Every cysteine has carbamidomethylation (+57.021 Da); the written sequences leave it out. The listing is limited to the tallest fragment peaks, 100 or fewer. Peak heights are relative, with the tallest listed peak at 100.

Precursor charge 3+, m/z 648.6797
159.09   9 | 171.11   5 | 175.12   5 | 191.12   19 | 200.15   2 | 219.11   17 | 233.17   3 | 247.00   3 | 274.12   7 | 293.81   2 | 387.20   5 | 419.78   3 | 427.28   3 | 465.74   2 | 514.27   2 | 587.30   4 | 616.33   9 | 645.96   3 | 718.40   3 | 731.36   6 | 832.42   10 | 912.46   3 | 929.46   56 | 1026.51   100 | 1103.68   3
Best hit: AFLSWLVTPPTDAEQLR
Probability correct: 99%
Formula: C90H138N22O26
Theoretical neutral mass: 1943.0153 Da
Share of listed intensity explained: 83%
Source protein: Upf1 domain-containing protein (SMACR_07821, A0A8S8ZTA6)
Protein positions: 217-233
Taxon: Sordaria macrospora
Order not fixed by the main ion series: A1-F2, L3-L6, V7-T8, A13-L16
Fragment annotation:
- y1, 175.12
- y5, 616.33
- y6, 731.36
- y7, 832.42
- y8, 929.46
- y9, 1026.51
- b2, 219.11
- b6, 718.40
- b5-H2O, 587.30
- a2, 191.12
- internal-SW, 274.12

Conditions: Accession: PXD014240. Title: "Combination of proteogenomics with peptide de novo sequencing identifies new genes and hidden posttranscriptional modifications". The sample derives from Sordaria macrospora. Conditions of this sample: strain: R19027 (wild type); genotype: wild type; genome: PRJNA391581; material: mycelium; time: 7 days; medium: BMM liquid medium; method: trypsin digestion, pH 8. The digesting enzyme was trypsin.